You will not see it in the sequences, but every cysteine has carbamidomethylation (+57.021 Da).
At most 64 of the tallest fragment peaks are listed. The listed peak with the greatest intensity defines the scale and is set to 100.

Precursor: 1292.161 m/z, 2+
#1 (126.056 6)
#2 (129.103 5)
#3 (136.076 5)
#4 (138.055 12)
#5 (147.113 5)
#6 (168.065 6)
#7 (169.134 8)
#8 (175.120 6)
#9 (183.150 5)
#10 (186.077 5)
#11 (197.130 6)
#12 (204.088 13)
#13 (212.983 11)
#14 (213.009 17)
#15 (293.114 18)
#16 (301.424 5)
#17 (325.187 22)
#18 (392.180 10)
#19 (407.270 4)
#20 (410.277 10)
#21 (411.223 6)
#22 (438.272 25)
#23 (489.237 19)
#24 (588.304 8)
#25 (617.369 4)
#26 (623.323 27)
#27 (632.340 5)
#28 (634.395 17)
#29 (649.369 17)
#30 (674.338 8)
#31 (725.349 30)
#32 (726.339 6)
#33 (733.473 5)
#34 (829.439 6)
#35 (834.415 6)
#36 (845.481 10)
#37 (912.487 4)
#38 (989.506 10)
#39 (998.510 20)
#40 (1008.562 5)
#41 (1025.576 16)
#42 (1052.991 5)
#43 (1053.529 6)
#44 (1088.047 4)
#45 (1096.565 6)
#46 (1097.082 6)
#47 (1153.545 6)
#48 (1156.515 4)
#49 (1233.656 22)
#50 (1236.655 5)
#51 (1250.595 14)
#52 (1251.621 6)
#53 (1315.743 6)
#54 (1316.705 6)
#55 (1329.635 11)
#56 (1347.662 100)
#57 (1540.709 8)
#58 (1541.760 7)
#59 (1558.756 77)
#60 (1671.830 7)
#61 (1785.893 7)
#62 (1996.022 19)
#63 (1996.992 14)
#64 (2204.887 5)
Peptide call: YEVPVPLNLPNPPPLW(+31.99)GEQTYK
Probability: 0.85
Mods: dioxidation on W16 | Monoisotopic mass: 2582.3057 Da | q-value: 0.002 | Source protein: Sucrase-isomaltase, intestinal (si, A0AC58HWA7) | Protein positions: 1021-1042 | Species: Danio rerio | Observed mass: 2582.307 Da
Fragment assignments:
* 129.103 = y1-H2O
* 136.076 = Imm-Y
* 147.113 = y1
* 169.134 = int VP-CO
* 197.130 = int VP
* 293.114 = b2
* 325.187 = int PLN
* 392.180 = b3
* 411.223 = y3
* 438.272 = int PLNL
* 489.237 = b4
* 588.304 = b5
* 623.323 = int PPPLW(+31.99)
* 634.395 = int PVPLNL
* 649.369 = int PLNLPN
* 674.338 = y11++
* 725.349 = y6
* 912.487 = b8
* 989.506 = y17-H2O++
* 998.510 = y17++
* 1025.576 = b9
* 1088.047 = y19-NH3++
* 1096.565 = y19++
* 1153.545 = y9
* 1236.655 = b11
* 1250.595 = y10
* 1316.705 = b12-NH3
* 1329.635 = y11-H2O
* 1347.662 = y11
* 1558.756 = y13
* 1671.830 = y14
* 1785.893 = y15
* 1996.022 = y17

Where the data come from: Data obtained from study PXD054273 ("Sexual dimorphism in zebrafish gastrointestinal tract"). This sample is of Danio rerio origin. Sample conditions: material: gastrointestinal tract. The sample was digested using trypsin. Instrument: Q Exactive HF (fragmentation by HCD).